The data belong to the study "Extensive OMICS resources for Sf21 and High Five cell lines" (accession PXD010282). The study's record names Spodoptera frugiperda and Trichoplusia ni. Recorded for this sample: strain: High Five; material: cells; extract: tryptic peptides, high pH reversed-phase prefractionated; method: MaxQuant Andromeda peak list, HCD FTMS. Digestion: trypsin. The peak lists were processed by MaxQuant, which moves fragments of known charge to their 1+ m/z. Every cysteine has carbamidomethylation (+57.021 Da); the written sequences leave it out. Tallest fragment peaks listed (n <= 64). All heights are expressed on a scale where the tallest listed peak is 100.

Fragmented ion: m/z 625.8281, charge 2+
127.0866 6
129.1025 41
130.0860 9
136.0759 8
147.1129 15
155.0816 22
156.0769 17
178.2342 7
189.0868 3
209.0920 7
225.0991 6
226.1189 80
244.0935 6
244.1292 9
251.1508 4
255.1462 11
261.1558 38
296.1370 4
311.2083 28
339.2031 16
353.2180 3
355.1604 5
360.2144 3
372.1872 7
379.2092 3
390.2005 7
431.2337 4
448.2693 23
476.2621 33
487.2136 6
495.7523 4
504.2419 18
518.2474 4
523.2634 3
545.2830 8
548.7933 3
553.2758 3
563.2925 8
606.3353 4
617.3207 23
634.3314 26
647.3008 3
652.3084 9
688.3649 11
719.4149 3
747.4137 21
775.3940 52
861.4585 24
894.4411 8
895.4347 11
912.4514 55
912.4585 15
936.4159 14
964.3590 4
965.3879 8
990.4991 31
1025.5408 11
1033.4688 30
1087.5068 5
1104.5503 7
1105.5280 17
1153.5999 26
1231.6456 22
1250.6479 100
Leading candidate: PGALHSAINENK
Match probability: 0.99
Precursor error: +0.1 ppm; Intensity explained: 80%; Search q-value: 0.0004; Source protein: Bifunctional lysine-specific demethylase and histidyl-hydroxylase (LOC113505739, A0A7E5WU31); Location: 379-390; Species: Trichoplusia ni; Precursor neutral mass: 1249.642 Da; Specificity: one end was not made by the enzyme
Labelled peaks:
  127.0866 a2
  129.1025 y1-H2O
  130.0860 y1-NH3
  147.1129 y1
  155.0816 b2
  225.0991 internal HS
  226.1189 b3
  244.0935 internal NE
  244.1292 y2-NH3
  251.1508 internal LH
  261.1558 y2
  296.1370 internal HSA
  311.2083 a4
  339.2031 b4
  372.1872 y3-H2O
  379.2092 internal GALH
  390.2005 y3
  431.2337 b9++
  448.2693 a5
  476.2621 b5
  487.2136 y4-NH3
  495.7523 b10++
  504.2419 y4
  545.2830 b6-H2O
  548.7933 y10++
  563.2925 b6
  606.3353 a7
  617.3207 y5
  634.3314 b7
  688.3649 y6
  747.4137 b8
  775.3940 y7
  861.4585 b9
  894.4411 y8-H2O
  895.4347 y8-NH3
  912.4514 y8
  990.4991 b10
  1025.5408 y9
  1087.5068 b11-NH3
  1104.5503 b11
  1153.5999 y11
  1250.6479 precursor